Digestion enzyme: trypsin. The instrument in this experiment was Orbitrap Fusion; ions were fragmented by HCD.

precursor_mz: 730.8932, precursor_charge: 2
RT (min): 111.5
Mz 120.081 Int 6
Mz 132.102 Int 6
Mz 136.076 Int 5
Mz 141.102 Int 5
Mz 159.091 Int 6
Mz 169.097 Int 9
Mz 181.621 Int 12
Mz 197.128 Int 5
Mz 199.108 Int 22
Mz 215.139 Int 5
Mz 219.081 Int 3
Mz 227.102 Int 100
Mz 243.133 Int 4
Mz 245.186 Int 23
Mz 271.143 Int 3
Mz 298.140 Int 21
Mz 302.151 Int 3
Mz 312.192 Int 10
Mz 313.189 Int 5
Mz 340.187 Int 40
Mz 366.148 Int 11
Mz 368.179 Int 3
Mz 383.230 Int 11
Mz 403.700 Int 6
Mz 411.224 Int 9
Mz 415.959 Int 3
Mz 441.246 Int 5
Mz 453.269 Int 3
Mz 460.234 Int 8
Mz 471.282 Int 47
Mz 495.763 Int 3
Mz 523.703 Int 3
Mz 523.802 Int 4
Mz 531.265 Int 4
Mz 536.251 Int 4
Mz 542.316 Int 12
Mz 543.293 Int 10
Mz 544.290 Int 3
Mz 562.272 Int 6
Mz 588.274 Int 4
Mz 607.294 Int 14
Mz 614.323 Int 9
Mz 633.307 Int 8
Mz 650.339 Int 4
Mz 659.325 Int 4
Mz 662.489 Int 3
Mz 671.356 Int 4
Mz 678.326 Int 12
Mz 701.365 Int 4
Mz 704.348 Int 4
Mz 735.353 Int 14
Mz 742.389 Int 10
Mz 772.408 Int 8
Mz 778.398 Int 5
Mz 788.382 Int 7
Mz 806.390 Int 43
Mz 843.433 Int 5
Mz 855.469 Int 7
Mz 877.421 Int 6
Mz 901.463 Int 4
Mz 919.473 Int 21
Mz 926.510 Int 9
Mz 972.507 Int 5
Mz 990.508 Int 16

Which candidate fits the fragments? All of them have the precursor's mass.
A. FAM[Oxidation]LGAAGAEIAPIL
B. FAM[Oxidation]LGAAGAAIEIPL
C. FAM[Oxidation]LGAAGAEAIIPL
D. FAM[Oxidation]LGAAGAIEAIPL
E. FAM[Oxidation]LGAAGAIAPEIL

Option E: FAM[Oxidation]LGAAGAIAPEIL. In terms of matched b and y ions, the counts are 8 for A, 10 for B, 7 for C, 9 for D and 12 for E.

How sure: almost certain
Fragment matches: 471.28: y4; 806.39: b9; 340.19: internal-PEI; 245.19: y2; 919.47: b10; 298.14: internal-APE; 990.51: b11; 735.35: b8; 607.29: b6; 678.33: b7; 542.32: y5; 366.15: b3; 543.29: b6-CH4SO; 742.39: b9-CH4SO; 926.51: b11-CH4SO; 411.22: internal-IAPE; 788.38: b9-H2O; 855.47: b10-CH4SO; 132.10: y1; 120.08: imm F; 313.19: internal-LGAA; 972.51: b11-H2O; 536.25: b5; 671.36: b8-CH4SO; 901.46: b10-H2O; 453.27: y4-H2O; 302.15: b3-CH4SO